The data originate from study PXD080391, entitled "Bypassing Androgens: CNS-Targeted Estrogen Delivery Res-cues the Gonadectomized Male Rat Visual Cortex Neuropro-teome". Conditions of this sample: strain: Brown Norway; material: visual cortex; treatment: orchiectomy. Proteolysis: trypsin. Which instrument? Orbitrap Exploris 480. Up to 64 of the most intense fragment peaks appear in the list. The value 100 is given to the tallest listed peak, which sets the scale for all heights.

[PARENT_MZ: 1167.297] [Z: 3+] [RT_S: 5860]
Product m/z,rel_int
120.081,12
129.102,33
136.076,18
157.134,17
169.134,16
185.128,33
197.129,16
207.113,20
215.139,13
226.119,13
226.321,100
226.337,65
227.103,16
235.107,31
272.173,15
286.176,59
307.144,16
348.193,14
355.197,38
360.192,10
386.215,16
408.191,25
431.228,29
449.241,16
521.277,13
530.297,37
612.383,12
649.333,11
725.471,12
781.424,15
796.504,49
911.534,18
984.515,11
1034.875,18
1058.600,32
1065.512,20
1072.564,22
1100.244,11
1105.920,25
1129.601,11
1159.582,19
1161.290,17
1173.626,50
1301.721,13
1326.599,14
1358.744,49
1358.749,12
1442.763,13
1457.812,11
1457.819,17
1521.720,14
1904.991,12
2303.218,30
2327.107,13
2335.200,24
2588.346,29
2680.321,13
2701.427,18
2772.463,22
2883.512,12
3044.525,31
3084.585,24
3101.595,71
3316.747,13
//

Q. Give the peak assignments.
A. 272.17 [y2], 386.22 [y3], 612.38 [y5], 725.47 [y6], 796.50 [y7], 911.53 [y8], 1058.60 [y9], 1173.63 [y10], 1301.72 [y11], 1358.74 [y12], 1457.81 [y13], 1904.99 [y17], 2303.22 [y20], 2588.35 [y23], 2701.43 [y24], 2772.46 [y25], 3101.60 [y29], 1105.92 [y31+++], 1129.60 [y32+++], 185.13 [b2], 286.18 [b3], 2883.51 [y26-NH3], 3084.59 [y29-NH3], 781.42 [b9-H2O], 157.13 [a2], 1161.29 [precursor-H2O+++], 197.13 [internal TL-H2O], 215.14 [internal TL], 120.08 [imm(F)]

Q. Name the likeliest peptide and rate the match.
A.
- LATLGGSQALGLDREIGNFEVGKDFDALLINPR: 90%
Probable co-eluting peptide: AYLTVLGVPEKPQISGFSSPVMEGDLMQLTC(+57.02)K/3 at m/z 1165.93, with 235.11 [b2], 307.14 [y2], 348.19 [b3], 408.19 [y3], 449.24 [b4], 521.28 [y4], 649.33 [y5], 1065.51 [y9], 1521.72 [y13]